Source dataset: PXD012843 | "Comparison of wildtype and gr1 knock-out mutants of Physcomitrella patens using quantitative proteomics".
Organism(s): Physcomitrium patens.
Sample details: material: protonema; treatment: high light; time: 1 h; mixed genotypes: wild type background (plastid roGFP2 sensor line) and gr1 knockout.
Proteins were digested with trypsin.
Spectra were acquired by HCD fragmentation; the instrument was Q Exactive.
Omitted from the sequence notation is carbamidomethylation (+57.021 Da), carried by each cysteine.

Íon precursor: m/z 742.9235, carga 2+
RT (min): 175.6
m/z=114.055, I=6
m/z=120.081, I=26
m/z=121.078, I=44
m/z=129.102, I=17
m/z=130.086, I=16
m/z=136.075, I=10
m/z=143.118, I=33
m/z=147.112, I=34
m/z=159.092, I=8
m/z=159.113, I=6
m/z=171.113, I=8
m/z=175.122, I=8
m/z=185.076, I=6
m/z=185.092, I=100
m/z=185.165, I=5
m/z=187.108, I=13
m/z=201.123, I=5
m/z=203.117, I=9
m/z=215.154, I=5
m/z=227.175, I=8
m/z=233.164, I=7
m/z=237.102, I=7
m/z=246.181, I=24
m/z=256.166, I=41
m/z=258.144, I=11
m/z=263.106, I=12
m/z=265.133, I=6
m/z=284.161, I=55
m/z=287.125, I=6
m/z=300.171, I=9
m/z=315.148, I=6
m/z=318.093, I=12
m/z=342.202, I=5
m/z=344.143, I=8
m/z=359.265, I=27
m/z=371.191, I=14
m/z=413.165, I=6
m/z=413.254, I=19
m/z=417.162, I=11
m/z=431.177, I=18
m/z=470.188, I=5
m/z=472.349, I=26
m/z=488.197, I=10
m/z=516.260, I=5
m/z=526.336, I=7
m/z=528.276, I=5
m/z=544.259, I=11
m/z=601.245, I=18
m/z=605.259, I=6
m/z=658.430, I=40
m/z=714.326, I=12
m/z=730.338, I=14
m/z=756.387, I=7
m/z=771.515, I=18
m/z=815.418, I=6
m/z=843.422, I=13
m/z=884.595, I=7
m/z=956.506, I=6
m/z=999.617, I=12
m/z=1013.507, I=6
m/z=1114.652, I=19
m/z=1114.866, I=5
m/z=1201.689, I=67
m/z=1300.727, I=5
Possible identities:
* [Acetyl]-AAVSDDLIWLLVK (prob. 99%)
Modifications: acetylation on the N-terminus
Error: +2.6 ppm
Backbone bonds with an ion: 12 of 12
Neutral mass: 1483.832 Da
Residues whose order the peaks leave open: none
Annotation: 147.112: y1, 246.181: y2, 359.265: y3, 472.349: y4, 658.430: y5, 771.515: y6, 884.595: y7, 999.617: y8, 1114.652: y9, 1201.689: y10, 114.055: b1, 185.092: b2, 284.161: b3, 371.191: b4, 601.245: b6, 714.326: b7, 1013.507: b9, 129.102: y1-H2O, 130.086: y1-NH3, 256.166: a3, 143.118: internal-AV-CO, 159.113: internal-VS-CO, 171.113: internal-AV, 187.108: internal-VS, 227.175: internal-LI, 258.144: internal-AVS, 300.171: internal-IW, 318.093: internal-SDD, 342.202: internal-DLI, 344.143: internal-DDL, 413.254: internal-LIW, 417.162: internal-VSDD, 431.177: internal-SDDL, 526.336: internal-LIWL, 159.092: W immonium